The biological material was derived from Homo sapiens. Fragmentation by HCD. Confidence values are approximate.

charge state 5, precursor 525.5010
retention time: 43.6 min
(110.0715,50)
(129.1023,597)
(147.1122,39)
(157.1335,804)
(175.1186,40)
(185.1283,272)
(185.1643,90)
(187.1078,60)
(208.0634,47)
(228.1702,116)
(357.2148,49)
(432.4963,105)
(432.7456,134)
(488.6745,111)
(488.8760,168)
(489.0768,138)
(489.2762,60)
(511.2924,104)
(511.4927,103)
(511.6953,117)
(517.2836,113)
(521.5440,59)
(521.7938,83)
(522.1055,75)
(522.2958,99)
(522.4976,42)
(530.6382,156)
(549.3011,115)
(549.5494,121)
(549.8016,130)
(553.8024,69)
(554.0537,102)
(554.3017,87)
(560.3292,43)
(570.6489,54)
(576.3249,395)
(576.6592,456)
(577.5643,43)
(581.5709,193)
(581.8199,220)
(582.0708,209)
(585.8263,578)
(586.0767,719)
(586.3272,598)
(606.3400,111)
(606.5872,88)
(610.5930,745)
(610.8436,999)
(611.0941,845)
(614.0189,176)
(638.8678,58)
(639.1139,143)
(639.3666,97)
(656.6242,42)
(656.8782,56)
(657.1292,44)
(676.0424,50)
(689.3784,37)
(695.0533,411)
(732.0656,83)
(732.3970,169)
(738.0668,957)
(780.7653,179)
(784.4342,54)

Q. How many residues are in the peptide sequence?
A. It has 21 residues.

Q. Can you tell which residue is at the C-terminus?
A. R = arginine.

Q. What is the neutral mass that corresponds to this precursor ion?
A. Mass (neutral) 2622.469 Da, computed as (m/z − 1.00728) × 5.

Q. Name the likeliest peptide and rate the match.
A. AIVKEGWLHKRGEYIKTWRPR
Conf.: 99%

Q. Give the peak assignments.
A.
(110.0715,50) imm H
(129.1023,597) unknown
(147.1122,39) unknown
(157.1335,804) a2
(175.1186,40) y1
(185.1283,272) b2
(185.1643,90) unknown
(187.1078,60) unknown
(208.0634,47) unknown
(228.1702,116) unknown
(357.2148,49) internal VKE
(432.4963,105) unknown
(432.7456,134) unknown
(488.6745,111) y19 5+
(488.8760,168) y19 5+ 13C
(489.0768,138) y19 5+ 13C2
(489.2762,60) y19 5+ 13C3
(511.2924,104) y20 5+
(511.4927,103) y20 5+ 13C
(511.6953,117) y20 5+ 13C2
(517.2836,113) unknown
(521.5440,59) unknown
(521.7938,83) unknown
(522.1055,75) unknown
(522.2958,99) unknown
(522.4976,42) unknown
(530.6382,156) y12 3+
(549.3011,115) unknown
(549.5494,121) unknown
(549.8016,130) unknown
(553.8024,69) unknown
(554.0537,102) unknown
(554.3017,87) unknown
(560.3292,43) y8 2+
(570.6489,54) unknown
(576.3249,395) y13 3+
(576.6592,456) y13 3+ 13C
(577.5643,43) unknown
(581.5709,193) unknown
(581.8199,220) unknown
(582.0708,209) unknown
(585.8263,578) unknown
(586.0767,719) unknown
(586.3272,598) unknown
(606.3400,111) unknown
(606.5872,88) unknown
(610.5930,745) unknown
(610.8436,999) unknown
(611.0941,845) unknown
(614.0189,176) y14 3+
(638.8678,58) unknown
(639.1139,143) unknown
(639.3666,97) unknown
(656.6242,42) parent 4+
(656.8782,56) parent 4+ 13C
(657.1292,44) parent 4+ 13C2
(676.0424,50) y15 3+
(689.3784,37) unknown
(695.0533,411) y16 3+
(732.0656,83) unknown
(732.3970,169) unknown
(738.0668,957) y17 3+
(780.7653,179) y18 3+
(784.4342,54) b7